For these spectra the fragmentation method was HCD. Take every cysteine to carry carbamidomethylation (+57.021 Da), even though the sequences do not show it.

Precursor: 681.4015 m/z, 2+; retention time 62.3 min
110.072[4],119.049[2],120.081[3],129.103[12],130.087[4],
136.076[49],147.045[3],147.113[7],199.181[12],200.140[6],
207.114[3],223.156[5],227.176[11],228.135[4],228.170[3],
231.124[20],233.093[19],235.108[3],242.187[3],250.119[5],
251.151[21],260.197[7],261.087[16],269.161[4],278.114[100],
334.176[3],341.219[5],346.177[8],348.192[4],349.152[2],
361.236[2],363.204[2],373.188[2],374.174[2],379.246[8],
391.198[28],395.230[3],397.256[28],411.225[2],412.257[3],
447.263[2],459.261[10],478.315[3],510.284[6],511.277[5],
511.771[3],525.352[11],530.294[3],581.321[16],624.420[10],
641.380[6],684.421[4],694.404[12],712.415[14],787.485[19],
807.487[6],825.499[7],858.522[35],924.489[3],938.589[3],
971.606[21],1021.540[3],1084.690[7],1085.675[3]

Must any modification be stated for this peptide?
No, none to report.

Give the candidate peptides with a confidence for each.
1. YNLLAYVKHLK: almost certain, 99%

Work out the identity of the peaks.
immonium H at 110.072, y_1-H2O+ at 129.103, y_1-NH3+ at 130.087, immonium Y at 136.076, y_1+ at 147.113, LL-CO internal at 199.181, NL-CO internal at 200.140, AY-CO internal at 207.114, HL-CO internal at 223.156, LL internal at 227.176, NL internal at 228.135, VK internal at 228.170, AY internal at 235.108, y_2-H2O+ at 242.187, a_2+ at 250.119, HL internal at 251.151, y_2+ at 260.197, b_2-NH3+ at 261.087, b_2+ at 278.114, AYV internal at 334.176, NLL internal at 341.219, LAY internal at 348.192, a_3+ at 363.204, b_3-H2O+ at 373.188, b_3-NH3+ at 374.174, y_3-H2O+ at 379.246, b_3+ at 391.198, y_3+ at 397.256, NLLA internal at 412.257, LAYV internal at 447.263, VKHL internal at 478.315, y_4+ at 525.352, y_5+ at 624.420, y_6+ at 787.485, y_7+ at 858.522, y_8+ at 971.606, y_9+ at 1084.690

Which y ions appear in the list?
y1, y2, y3, y4, y5, y6, y7, y8 and y9.

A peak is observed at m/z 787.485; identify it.
mz=787.485; ion=y_6+; description=the last 6 residues (YVKHLK), charge 1+

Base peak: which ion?
That's b_2+ at m/z 278.114, in other words the first 2 residues (YN), charge 1+.